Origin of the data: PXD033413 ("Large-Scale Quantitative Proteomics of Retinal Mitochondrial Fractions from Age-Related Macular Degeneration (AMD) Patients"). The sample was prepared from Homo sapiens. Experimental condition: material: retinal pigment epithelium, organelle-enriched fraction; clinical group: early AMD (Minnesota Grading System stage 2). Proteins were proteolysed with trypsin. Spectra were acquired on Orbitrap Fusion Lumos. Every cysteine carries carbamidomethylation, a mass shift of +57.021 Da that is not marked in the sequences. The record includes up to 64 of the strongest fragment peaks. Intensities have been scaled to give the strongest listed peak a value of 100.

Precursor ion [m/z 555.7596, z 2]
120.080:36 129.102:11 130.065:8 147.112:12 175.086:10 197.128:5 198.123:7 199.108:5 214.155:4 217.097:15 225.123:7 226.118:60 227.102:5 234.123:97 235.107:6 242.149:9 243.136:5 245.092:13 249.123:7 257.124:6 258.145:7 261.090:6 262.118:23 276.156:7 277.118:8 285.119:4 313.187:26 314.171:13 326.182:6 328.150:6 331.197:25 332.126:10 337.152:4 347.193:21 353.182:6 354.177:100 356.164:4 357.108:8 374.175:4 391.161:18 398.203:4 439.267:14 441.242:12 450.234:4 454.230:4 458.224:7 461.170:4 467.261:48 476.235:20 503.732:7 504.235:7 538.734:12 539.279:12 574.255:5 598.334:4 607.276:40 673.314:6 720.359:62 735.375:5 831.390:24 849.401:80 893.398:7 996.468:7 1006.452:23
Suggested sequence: NFELMEAEK
Confidence in the match: firm
Formula: C48H75N11O17S | Monoisotopic mass: 1109.5063 Da | Precursor mass error: -1.5 ppm | Explained intensity: 51% | Bond coverage: 8 of 8 | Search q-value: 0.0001 | Protein's organism: Homo sapiens | Observed mass: 1109.505 Da
Fragment ions: y1 (147.112); y2 (276.156); y3 (347.193); y4 (476.235); y5 (607.276); y6 (720.359); y7 (849.401); y8 (996.468); b2 (262.118); b3 (391.161); y1-H2O (129.102); y2-H2O (258.145); y4-H2O (458.224); y7-H2O (831.390); b2-NH3 (245.092); a2 (234.123); int. EL-H2O (225.123); int. EL (243.136); int. FE-CO (249.123); int. ME (261.090); int. FE (277.118); int. MEA (332.126); int. ELM-H2O (356.164); int. ELM (374.175); int. MEAE (461.170); imm. F (120.080)